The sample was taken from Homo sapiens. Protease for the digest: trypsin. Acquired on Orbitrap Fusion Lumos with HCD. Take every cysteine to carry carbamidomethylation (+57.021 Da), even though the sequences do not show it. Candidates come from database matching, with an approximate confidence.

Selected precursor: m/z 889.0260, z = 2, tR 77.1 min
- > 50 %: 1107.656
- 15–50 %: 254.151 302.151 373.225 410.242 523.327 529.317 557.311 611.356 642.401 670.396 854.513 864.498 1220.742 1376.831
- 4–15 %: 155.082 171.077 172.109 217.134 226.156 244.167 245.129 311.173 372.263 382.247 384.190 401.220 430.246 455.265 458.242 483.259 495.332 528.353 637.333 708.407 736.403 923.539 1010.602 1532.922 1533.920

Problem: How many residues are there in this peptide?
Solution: Length: 19 residues.

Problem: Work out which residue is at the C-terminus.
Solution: The residue is lysine (K).

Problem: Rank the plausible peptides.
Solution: FPGVGVLPGVPTGAGVKPK (prob. 99%)

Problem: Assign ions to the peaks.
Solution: y12 1107.656 | y9 854.513 | y13 1220.742 | a6 529.317 | int(PGVGV) 410.242 | y15 1376.831 | b7 670.396 | b6 557.311 | int(PGVGVL) 523.327 | int(PGV) 254.151 | a4 373.225 | a7 642.401 | b3 302.151 | int(PTGAGV) 483.259 | b10 923.539 | y2 244.167 | int(PGVG) 311.173 | y2-H2O 226.156 | int(GVKP) 382.247 | int(PG) 155.082 | b4 401.220 | y3 372.263 | b5 458.242 | a2 217.134 | y17 isotope 1533.920 | y11 1010.602 | y17 1532.922 | a5 430.246 | b2 245.129 | int(PTGAG) 384.190 | y5 528.353